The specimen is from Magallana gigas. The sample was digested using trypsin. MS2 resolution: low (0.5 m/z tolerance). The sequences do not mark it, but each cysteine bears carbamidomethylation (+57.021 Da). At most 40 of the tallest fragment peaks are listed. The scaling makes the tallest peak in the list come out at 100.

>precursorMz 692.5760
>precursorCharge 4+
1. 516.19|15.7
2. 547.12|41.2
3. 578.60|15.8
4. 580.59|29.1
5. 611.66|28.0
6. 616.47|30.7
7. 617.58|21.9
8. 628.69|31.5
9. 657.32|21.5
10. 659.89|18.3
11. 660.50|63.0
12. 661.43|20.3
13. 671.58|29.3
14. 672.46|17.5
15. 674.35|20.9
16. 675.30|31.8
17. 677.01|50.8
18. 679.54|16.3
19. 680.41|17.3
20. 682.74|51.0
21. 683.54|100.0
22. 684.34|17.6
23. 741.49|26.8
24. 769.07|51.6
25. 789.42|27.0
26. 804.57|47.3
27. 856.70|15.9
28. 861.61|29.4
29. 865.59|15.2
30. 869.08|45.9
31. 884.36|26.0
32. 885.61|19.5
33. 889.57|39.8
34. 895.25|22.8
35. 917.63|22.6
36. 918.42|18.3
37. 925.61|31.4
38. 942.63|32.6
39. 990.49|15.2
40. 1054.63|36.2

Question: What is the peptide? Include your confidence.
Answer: IRELNEEM[Oxidation]EAYKAQQEELDEQR
How sure: 99%

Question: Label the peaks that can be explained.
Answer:
516.19,b8++
547.12,y4
616.47,b10++
628.69,y15+++
660.50,y5 or b16+++
769.07,y12++
789.42,y6
804.57,y13++
861.61,b14++
869.08,y14++
884.36,b7
925.61,b15++
942.63,y15++
1054.63,b17++

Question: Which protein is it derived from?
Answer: Radixin (CGI_10017309, K1PUJ1), residues 382 to 403; the same sequence is also encoded elsewhere (other genes: 5).

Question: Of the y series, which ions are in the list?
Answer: y4, y6, y12, y13, y14 and y15.